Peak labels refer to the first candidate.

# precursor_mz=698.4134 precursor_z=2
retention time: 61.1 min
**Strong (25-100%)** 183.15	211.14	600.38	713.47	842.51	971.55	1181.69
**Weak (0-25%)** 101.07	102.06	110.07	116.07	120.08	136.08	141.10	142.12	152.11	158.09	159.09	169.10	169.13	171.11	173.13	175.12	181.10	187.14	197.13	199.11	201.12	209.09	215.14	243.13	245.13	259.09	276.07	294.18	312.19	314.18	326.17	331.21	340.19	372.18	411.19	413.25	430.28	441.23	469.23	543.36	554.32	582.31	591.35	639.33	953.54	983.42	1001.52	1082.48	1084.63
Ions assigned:
m/z 175.12: y1
m/z 331.21: y3
m/z 430.28: y4
m/z 543.36: y5
m/z 600.38: y6
m/z 713.47: y7
m/z 842.51: y8
m/z 971.55: y9
m/z 1084.63: y10
m/z 1181.69: y11
m/z 591.35: y11^2
m/z 215.14: b2
m/z 312.19: b3
m/z 554.32: b5
m/z 158.09: y1-NH3
m/z 314.18: y3-NH3
m/z 413.25: y4-NH3
m/z 953.54: y9-H2O
m/z 197.13: b2-H2O
m/z 294.18: b3-H2O
m/z 187.14: a2
m/z 171.11: internal-IG
m/z 181.10: internal-TP-H2O
m/z 183.15: internal-PI-CO
m/z 199.11: internal-TP
m/z 211.14: internal-PI
m/z 243.13: internal-IE
m/z 259.09: internal-EE
m/z 340.19: internal-PIE
m/z 372.18: internal-IEE
m/z 441.23: internal-TPIE
m/z 469.23: internal-PIEE
m/z 582.31: internal-PIEEI
m/z 639.33: internal-PIEEIG
m/z 102.06: immonium E
Shortlist:
1. ITPIEEIGIVGVR | 0.99
Elemental formula: C63H110N16O19
Theoretical neutral mass: 1394.8133 Da
Share of listed intensity explained: 90%
Bond coverage: 10 of 12
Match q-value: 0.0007
Residues the ladder does not order: I1-T2, G11-V12

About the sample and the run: The sample originates from Synechococcus elongatus PCC 7942 = FACHB-805. The sample: strain: PCC 7942; material: isolated thylakoid membranes; genotype: wild type; medium: BG11; treatment: growth light (40 µmol photons m-2 s-1); time: 14 days. Protease for the digest: trypsin. The spectra were recorded on Q Exactive.